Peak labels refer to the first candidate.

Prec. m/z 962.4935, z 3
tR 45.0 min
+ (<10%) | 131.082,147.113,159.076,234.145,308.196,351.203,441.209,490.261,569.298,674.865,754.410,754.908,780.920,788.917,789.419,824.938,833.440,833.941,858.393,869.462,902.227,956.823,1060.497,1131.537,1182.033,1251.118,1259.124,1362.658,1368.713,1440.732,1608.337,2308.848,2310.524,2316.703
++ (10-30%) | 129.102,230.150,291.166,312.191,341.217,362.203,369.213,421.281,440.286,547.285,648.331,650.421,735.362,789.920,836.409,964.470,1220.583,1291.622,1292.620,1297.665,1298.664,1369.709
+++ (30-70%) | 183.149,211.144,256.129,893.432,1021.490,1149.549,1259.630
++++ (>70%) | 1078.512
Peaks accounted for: 147.11 y1 +K | 234.15 y2 +S | 291.17 y3 +G | 362.20 y4 +A | 490.26 y5 +Q | 547.29 y6 +G | 648.33 y7 +T | 735.36 y8 +S | 836.41 y9 +T | 893.43 y10 +G | 964.47 y11 +A | 1021.49 y12 +G | 1078.51 y13 +G | 1149.55 y14 +A | 1220.58 y15 +A | 1291.62 y16 +A | 1362.66 y17 +A | 1259.12 y29++ | 159.08 b2 +SA | 256.13 b3 +P | 369.21 b4 +L | 833.44 b18++ | 129.10 y1-H2O | 1060.50 y13-H2O | 1131.54 y14-H2O | 351.20 b4-H2O | 788.92 b17-H2O++ | 789.42 b17-NH3++ | 824.94 b18-NH3++ | 131.08 a2 | 341.22 a4 | 956.82 prec-NH3+++ | 183.15 internal PL-CO | 211.14 internal PL | 230.15 internal TK | 308.20 internal PLP | 312.19 internal PIT | 421.28 internal PLPI | 440.29 internal PITK | 441.21 internal PGSAQ | 650.42 internal PLPITK | 789.92 b17-NH3++ M+1 | 833.94 b18++ M+1 | 1292.62 y16 M+1
Assignment: SAPLPITKPGSAQSSTAAAAGGAGTSTGQAGSK
Assignment confidence: near certain
Other candidates: none close
Mods: none; Chemical formula: C119H201N37O46; Mass error: +2.1 ppm; Bond coverage: 20 of 32; Protein's organism: Phaffia rhodozyma; Order taken from the database: S1-A2, P5-T16

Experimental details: Source organism: Phaffia rhodozyma. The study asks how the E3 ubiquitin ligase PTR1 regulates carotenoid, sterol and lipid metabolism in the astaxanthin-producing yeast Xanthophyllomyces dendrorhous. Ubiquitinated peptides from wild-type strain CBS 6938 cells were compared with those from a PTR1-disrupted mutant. Experimental condition: strain: CBS 6938; genotype: wild type; material: cells; time: 12 h culture; extract: K-ε-GG ubiquitin remnant peptide enrichment. The peptides result from digestion with trypsin. Instrument used: Q Exactive HF-X. Fragmentation used: HCD.